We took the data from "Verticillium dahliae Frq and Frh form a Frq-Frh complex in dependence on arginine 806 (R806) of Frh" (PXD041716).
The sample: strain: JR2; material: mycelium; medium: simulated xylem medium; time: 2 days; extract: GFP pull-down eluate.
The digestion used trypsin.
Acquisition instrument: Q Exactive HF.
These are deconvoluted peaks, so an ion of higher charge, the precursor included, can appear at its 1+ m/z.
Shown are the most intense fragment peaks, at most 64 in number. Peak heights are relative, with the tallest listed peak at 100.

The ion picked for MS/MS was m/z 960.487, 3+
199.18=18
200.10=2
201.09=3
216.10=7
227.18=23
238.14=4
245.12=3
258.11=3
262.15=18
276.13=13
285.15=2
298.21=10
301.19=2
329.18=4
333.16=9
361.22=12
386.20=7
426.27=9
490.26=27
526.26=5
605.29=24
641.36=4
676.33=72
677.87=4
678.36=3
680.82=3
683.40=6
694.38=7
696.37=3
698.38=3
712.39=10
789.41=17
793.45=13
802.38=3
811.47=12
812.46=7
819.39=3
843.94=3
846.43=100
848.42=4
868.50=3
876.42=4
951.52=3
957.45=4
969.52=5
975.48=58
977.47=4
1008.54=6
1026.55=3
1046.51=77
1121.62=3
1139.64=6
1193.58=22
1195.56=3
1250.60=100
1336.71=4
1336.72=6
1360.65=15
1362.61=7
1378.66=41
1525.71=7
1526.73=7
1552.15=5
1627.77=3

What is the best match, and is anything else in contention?
LLAQGGTAVGTGINTFQGFAEGIADEVSR
Estimated probability: 99%

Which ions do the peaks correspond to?
199.18 a2+; 200.10 internal-AQ; 201.09 internal-AE; 216.10 internal-NT; 227.18 b2+; 245.12 y2-NH3+; 258.11 internal-AEG; 262.15 y2+; 276.13 internal-FQ; 285.15 internal-GIN; 298.21 b3+; 329.18 internal-INT; 333.16 internal-FQG; 361.22 y3+; 386.20 y7-H2O++; 426.27 b4+; 490.26 y4+; 605.29 y5+; 641.36 b7+; 676.33 y6+; 680.82 y13-H2O++; 694.38 b8-H2O+; 712.39 b8+; 789.41 y7+; 793.45 b9-H2O+; 811.47 b9+; 846.43 y8+; 868.50 b10+; 951.52 b11-H2O+; 957.45 y9-H2O+; 975.48 y9+; 1008.54 b12-H2O+; 1026.55 b12+; 1046.51 y10+; 1121.62 b13-H2O+; 1139.64 b13+; 1193.58 y11+; 1250.60 y12+; 1336.72 b15-H2O+; 1360.65 y13-H2O+; 1378.66 y13+; 1525.71 y14+